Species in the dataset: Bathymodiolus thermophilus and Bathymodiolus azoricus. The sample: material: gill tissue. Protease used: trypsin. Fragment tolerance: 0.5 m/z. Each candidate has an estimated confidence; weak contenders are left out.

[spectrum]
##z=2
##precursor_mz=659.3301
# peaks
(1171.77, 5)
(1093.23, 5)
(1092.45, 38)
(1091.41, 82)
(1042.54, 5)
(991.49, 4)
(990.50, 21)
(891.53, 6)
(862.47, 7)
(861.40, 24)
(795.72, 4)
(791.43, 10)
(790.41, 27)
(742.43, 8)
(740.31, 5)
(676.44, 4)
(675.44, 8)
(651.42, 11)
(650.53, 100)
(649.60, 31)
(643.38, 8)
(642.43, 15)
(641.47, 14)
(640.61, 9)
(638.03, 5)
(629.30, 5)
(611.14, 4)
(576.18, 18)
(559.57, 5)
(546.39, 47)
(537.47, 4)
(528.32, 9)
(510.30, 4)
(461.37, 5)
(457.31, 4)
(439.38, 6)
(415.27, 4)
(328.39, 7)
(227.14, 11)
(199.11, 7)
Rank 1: IITEADVDNAEK
How sure: very strong, 99%
Elemental formula: C55H92N14O23
Calculated mass: 1316.6460 Da
Intensity explained: 79%
Cleavages seen: 9 of 11
Observed mass: 1316.646 Da
Residues whose order the peaks leave open: N9-A10
Interpreted peaks:
* 199.11 = a_2
* 227.14 = b_2
* 328.39 = b_3
* 439.38 = b_4-18
* 457.31 = b_4
* 461.37 = y_4
* 510.30 = b_5-18
* 528.32 = b_5
* 537.47 = y_10-18(2+)
* 546.39 = y_10(2+)
* 576.18 = y_5
* 643.38 = b_6
* 650.53 = precursor-18(2+)
* 675.44 = y_6
* 676.44 = y_6 iso1
* 742.43 = b_7
* 790.41 = y_7
* 791.43 = y_7 iso1
* 861.40 = y_8
* 862.47 = y_8 iso1
* 990.50 = y_9
* 991.49 = y_9 iso1
* 1042.54 = b_10
* 1091.41 = y_10
* 1092.45 = y_10 iso1
* 1171.77 = b_11